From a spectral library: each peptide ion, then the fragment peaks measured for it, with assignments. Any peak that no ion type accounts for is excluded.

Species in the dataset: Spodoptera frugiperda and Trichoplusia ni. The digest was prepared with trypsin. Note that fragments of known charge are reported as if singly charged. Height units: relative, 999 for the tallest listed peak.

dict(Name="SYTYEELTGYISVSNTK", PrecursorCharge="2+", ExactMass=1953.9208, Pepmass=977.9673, mz_values=np.array([129.1022,130.0864,136.0756,147.1127,193.0971,197.1284,215.1380,216.0976,221.0917,223.1075,237.1233,243.1326,247.1082,248.1608,251.1024,265.1180,293.1125,322.1394,334.1396,352.1516,362.2020,394.1627,422.1558,432.2084,449.2351,548.3016,626.2428,635.3382,748.4206,911.4843,968.5050,1069.5502,1182.6488,1311.6837,1422.7366,1440.7295]), intensity_values=np.array([277,109,999,205,85,100,65,69,132,443,228,64,85,122,267,285,251,89,344,246,141,77,125,65,531,164,67,448,186,85,313,417,85,75,76,95]), annotation=["y1-H2O","y1-NH3","immonium Y","y1","internal GY-CO","internal LT-H2O","internal LT","internal NT","internal GY","a2","internal YT-CO","internal EL","internal YT-H2O","y2","b2","internal YT","internal YE","internal TGY","b3-H2O","b3","y3","internal TYE","internal YEE","y4-NH3","y4","y5","b5-H2O","y6","y7","y8","y9","y10","y11","y12","y13-H2O","y13"])
Confidence: 99%

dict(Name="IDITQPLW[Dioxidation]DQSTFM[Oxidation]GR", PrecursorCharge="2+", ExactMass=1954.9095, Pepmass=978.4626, mz_values=np.array([120.0810,175.1192,201.1235,229.1183,232.1403,312.1555,315.1747,330.1656,342.2005,379.1742,425.2397,429.2137,443.2503,458.2249,462.2459,526.2416,544.2424,553.2950,563.2950,627.2916,650.3273,672.3014,714.3228,778.3842,825.3526,842.3828,893.4099,957.4109,1111.4813,1158.4548,1175.4789,1224.5610,1288.5615,1321.6180,1385.6154,1449.6718,1495.6610,1550.7214]), intensity_values=np.array([48,56,124,282,72,118,23,92,156,32,131,55,95,78,33,34,51,33,25,37,56,24,57,157,33,94,72,64,88,46,66,54,30,999,469,47,54,46]), annotation=["immonium F","y1","a2","b2","y2","internal DIT-H2O","y3-CH4SO","internal DIT","b3","y3","b4-H2O","internal PLW[Dioxidation]","b4","internal DITQ","y4-CH4SO","y4","internal PLW[Dioxidation]D","b5-H2O","y5-CH4SO","y5","y6-CH4SO","internal PLW[Dioxidation]DQ","y6","y7-CH4SO","y7-NH3","y7","y8-CH4SO","y8","y9-CH4SO","y9-NH3","y9","y10-CH4SO","y10","y11-CH4SO","y11","y12-CH4SO","y12-H2O","y13-CH4SO"])
Confidence: 90%